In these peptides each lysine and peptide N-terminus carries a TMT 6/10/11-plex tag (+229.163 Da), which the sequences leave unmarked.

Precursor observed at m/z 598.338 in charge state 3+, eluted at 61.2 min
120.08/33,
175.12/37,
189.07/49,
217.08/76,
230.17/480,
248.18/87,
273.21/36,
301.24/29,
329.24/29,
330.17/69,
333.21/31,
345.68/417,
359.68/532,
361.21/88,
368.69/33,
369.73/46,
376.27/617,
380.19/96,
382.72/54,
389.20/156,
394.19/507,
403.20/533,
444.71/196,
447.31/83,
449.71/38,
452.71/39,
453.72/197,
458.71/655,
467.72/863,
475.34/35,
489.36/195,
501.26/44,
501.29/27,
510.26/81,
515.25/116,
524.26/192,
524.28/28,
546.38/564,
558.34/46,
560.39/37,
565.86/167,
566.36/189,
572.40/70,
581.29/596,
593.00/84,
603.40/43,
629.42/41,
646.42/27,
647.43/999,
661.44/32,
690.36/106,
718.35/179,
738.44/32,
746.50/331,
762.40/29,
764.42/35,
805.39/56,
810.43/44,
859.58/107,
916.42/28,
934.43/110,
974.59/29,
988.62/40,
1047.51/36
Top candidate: MYGHSELVTGLK - confident
Molecular formula: C75[13C]8H135N17[15N]2O22S | Calculated mass: 1791.9959 Da | Share of listed intensity explained: 75% | Bond coverage: 11 of 11 | Protein: WD repeat domain 62, isoform G (Wdr62, M9PB01) | Residues: 716-727 | Organism: Drosophila melanogaster | Observed mass: 1791.992 Da
Annotation:
120.08/33 n/a,
175.12/37 n/a,
189.07/49 n/a,
217.08/76 int(SE),
230.17/480 tag ion,
248.18/87 n/a,
273.21/36 n/a,
301.24/29 n/a,
329.24/29 n/a,
330.17/69 int(SEL),
333.21/31 a_1,
345.68/417 n/a,
359.68/532 b_4²⁺,
361.21/88 b_1,
368.69/33 n/a,
369.73/46 n/a,
376.27/617 y_1,
380.19/96 n/a,
382.72/54 n/a,
389.20/156 n/a,
394.19/507 b_5-H2O²⁺,
403.20/533 b_5²⁺,
444.71/196 n/a,
447.31/83 n/a,
449.71/38 n/a,
452.71/39 n/a,
453.72/197 n/a,
458.71/655 b_6-H2O²⁺,
467.72/863 b_6²⁺,
475.34/35 n/a,
489.36/195 y_2,
501.26/44 n/a,
501.29/27 n/a,
510.26/81 n/a,
515.25/116 b_7-H2O²⁺,
524.26/192 b_7²⁺,
524.28/28 b_2,
546.38/564 y_3,
558.34/46 n/a,
560.39/37 n/a,
565.86/167 n/a,
566.36/189 n/a,
572.40/70 n/a,
581.29/596 b_3,
593.00/84 n/a,
603.40/43 n/a,
629.42/41 y_4-H2O,
646.42/27 n/a,
647.43/999 y_4,
661.44/32 n/a,
690.36/106 a_4,
718.35/179 b_4,
738.44/32 n/a,
746.50/331 y_5,
762.40/29 n/a,
764.42/35 n/a,
805.39/56 b_5,
810.43/44 n/a,
859.58/107 y_6,
916.42/28 b_6-H2O,
934.43/110 b_6,
974.59/29 n/a,
988.62/40 y_7,
1047.51/36 b_7

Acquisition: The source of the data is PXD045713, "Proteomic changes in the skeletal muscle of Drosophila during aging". Species sampled: Drosophila melanogaster. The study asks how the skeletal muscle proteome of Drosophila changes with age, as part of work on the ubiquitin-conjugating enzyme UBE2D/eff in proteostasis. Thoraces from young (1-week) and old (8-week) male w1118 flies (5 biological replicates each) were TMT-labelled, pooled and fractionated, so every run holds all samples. The sample: run type: fraction series; strain: w1118; material: thorax (skeletal muscle), male; mixed conditions: age 1 week and 8 weeks; fraction: 1. Digestion protease: trypsin. Acquired on Orbitrap Fusion with HCD.